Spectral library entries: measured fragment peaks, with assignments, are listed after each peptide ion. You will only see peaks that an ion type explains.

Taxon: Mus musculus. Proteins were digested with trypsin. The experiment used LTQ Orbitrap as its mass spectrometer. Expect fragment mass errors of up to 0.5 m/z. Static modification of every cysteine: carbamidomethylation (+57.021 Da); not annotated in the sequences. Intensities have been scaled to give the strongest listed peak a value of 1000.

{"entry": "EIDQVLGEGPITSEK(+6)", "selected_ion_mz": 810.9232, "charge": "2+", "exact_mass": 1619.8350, "mz": [468.21, 567.08, 568.41, 583.34, 585.20, 680.17, 698.19, 699.30, 737.23, 755.41, 856.38, 866.35, 867.48, 884.30, 885.35, 923.40, 924.46, 1036.47, 1037.52, 1135.54, 1136.47, 1252.63, 1253.46], "intensity": [158, 326, 139, 67, 100, 441, 227, 124, 980, 81, 102, 304, 102, 371, 136, 946, 401, 1000, 357, 202, 93, 70, 60], "ion": ["b4-H2O", "b5-H2O", "y11²⁺", "y5", "b5", "b6-H2O or y6", "b6", "b6 iso1", "y7", "b7", "a8", "y8", "y8 iso1", "b8", "b8 iso1", "y9", "y9 iso1", "y10", "y10 iso1", "y11", "y11 iso1", "b12", "b12 iso1"]}
Match probability: 99%

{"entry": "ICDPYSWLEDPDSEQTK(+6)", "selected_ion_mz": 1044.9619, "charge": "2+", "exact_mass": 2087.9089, "mz": [598.36, 599.51, 713.28, 792.40, 810.47, 811.47, 851.08, 894.50, 904.49, 922.41, 923.33, 925.45, 926.59, 1035.48, 1054.46, 1167.54, 1168.63, 1279.73, 1280.69, 1353.84, 1440.75, 1441.77, 1682.81, 1707.82, 1708.83], "intensity": [148, 38, 35, 56, 1000, 157, 245, 43, 31, 337, 159, 803, 124, 60, 74, 526, 162, 447, 320, 102, 219, 87, 26, 109, 74], "ion": ["y5", "y5 iso1", "y6", "y7-H2O", "y7", "y7 iso1", "y14²⁺", "a7", "b7-H2O", "b7", "b7 iso1", "y8", "y8 iso1", "b8", "y9", "y10", "y10 iso1", "b10", "b10 iso1", "y11", "y12", "y12 iso1", "y14-H2O", "b14", "b14 iso1"]}
Match probability: 98%

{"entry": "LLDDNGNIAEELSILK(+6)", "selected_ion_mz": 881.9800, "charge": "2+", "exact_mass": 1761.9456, "mz": [379.42, 457.35, 466.47, 611.22, 628.42, 708.56, 725.45, 768.99, 837.56, 838.58, 855.51, 908.61, 909.64, 1021.69, 1135.87, 1192.85, 1297.64, 1306.71, 1421.79, 1479.77, 1497.66, 1536.71, 1610.76], "intensity": [52, 55, 210, 94, 51, 280, 98, 176, 542, 344, 255, 1000, 84, 389, 133, 218, 125, 210, 145, 65, 84, 184, 64], "ion": ["y3", "b4", "y4", "b6-NH3", "b6", "y6", "b7-NH3", "y14²⁺", "y7", "y7 iso1", "b8", "y8", "y8 iso1", "y9", "y10", "y11", "b12", "y12", "y13", "b14-H2O", "b14", "y14", "b15"]}
Match probability: 99%